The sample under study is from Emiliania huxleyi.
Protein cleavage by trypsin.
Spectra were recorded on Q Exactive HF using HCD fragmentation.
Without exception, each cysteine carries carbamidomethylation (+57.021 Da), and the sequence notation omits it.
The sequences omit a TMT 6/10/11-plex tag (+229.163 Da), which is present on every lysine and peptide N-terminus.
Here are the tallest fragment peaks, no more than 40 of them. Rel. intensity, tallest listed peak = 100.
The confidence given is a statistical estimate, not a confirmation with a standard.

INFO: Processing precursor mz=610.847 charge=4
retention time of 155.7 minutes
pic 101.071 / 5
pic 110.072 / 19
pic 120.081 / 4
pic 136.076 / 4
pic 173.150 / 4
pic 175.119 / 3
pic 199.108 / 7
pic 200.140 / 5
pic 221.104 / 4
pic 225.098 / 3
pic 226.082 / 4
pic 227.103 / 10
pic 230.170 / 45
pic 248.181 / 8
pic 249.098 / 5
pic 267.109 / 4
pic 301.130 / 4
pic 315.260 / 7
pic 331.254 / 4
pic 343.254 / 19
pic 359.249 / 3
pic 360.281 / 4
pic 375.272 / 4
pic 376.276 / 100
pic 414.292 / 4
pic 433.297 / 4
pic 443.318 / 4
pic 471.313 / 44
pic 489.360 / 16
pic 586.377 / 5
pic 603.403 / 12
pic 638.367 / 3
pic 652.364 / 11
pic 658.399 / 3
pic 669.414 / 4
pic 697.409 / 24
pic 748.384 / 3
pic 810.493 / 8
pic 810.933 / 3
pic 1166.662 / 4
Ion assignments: 376.28 is y1, 489.36 is y2, 603.40 is y3, 343.25 is b1, 471.31 is b2, 697.41 is b4, 810.49 is b5, 1166.66 is b9, 652.36 is b10^2, 359.25 is y1-NH3, 586.38 is y3-NH3, 810.93 is b13-H2O^2, 315.26 is a1, 443.32 is a2, 669.41 is a4, 199.11 is int(PE-CO), 227.10 is int(PE), 249.10 is int(EH-H2O), 267.11 is int(EH), 301.13 is int(HY), 101.07 is imm Q, 110.07 is imm H, 136.08 is imm Y, 230.17 is intact tag
Suggested sequence: LQPEIVGAEHYATAQNIK (confidence 0.99)
PTMs: only the fixed ones
Matched intensity: 85%
Bond coverage: 9 of 17
Measured neutral mass: 2439.359 Da
Peptide ends: one end was not made by the enzyme